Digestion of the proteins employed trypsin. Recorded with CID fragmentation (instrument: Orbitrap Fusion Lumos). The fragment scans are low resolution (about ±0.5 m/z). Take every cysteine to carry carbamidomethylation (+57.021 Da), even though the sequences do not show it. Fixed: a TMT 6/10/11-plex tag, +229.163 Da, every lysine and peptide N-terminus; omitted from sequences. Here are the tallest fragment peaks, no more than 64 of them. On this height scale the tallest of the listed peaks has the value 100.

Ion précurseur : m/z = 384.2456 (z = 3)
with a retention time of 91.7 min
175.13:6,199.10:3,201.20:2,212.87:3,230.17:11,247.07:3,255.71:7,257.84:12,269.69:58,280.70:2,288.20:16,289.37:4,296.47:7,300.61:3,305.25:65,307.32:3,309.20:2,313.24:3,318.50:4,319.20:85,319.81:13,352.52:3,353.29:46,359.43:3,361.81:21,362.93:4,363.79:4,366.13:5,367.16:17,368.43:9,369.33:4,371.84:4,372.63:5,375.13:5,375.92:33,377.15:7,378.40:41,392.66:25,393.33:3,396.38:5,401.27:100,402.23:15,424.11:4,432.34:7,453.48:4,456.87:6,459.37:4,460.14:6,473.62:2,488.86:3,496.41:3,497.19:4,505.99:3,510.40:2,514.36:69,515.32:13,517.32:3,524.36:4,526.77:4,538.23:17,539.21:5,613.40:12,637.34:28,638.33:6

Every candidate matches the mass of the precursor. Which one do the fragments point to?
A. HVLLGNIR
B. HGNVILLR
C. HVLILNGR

Option B: HGNVILLR. How many b and y ions match? 11 for A, 20 for B and 7 for C.

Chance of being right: 99%
Peak identities:
m/z 175.13: y1
m/z 288.20: y2
m/z 401.27: y3
m/z 514.36: y4
m/z 257.84: y4²⁺
m/z 613.40: y5
m/z 392.66: y7²⁺
m/z 538.23: b3
m/z 269.69: b3²⁺
m/z 637.34: b4
m/z 319.20: b4²⁺
m/z 375.92: b5²⁺
m/z 378.40: precursor-H2O³⁺
m/z 402.23: y3 isotope
m/z 515.32: y4 isotope
m/z 539.21: b3 isotope
m/z 638.33: b4 isotope